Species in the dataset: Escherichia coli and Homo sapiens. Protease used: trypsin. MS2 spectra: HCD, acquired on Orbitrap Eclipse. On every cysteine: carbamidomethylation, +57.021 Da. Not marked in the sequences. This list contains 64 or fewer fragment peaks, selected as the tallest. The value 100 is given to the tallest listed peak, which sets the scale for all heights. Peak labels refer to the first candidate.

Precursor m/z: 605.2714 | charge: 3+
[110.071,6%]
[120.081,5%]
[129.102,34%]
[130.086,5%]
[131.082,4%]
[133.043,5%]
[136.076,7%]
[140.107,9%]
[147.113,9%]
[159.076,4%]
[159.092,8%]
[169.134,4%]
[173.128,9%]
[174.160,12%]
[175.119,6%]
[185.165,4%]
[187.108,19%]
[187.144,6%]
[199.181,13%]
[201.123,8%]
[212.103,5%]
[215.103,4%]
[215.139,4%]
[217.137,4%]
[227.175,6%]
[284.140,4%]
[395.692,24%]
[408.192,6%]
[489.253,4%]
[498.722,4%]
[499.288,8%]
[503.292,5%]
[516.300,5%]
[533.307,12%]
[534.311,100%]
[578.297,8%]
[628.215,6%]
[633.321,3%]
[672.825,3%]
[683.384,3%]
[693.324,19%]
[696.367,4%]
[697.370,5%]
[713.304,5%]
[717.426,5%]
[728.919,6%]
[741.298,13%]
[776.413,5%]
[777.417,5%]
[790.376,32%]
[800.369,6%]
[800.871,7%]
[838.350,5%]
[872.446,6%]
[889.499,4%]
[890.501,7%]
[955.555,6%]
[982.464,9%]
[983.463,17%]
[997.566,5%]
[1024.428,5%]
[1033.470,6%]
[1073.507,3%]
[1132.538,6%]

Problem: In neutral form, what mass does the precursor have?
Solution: 1812.792 Da, where the mass equals 3 times (m/z − 1.00728).

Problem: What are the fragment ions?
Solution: 147.11 y1; 408.19 y3; 578.30 y5; 693.32 y6; 790.38 y7; 395.69 y7++; 1073.51 y9; 628.22 b6; 741.30 b7; 838.35 b8; 1024.43 b9; 129.10 y1-H2O; 130.09 y1-NH3; 713.30 a7; 110.07 immonium H; 133.04 immonium C(cam); 159.09 immonium W

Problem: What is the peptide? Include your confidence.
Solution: SGCEGHLPWPN(+0.98)GICTK
Confidence: very high, 99%

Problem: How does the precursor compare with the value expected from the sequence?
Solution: The theoretical value, m/z 605.2714, yields a relative error of 0.0 ppm.

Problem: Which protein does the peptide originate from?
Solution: Nuclear protein localization protein 4 homolog (NPLOC4, Q8TAT6, Homo sapiens), residues 192 to 207.

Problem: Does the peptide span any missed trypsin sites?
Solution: There are none.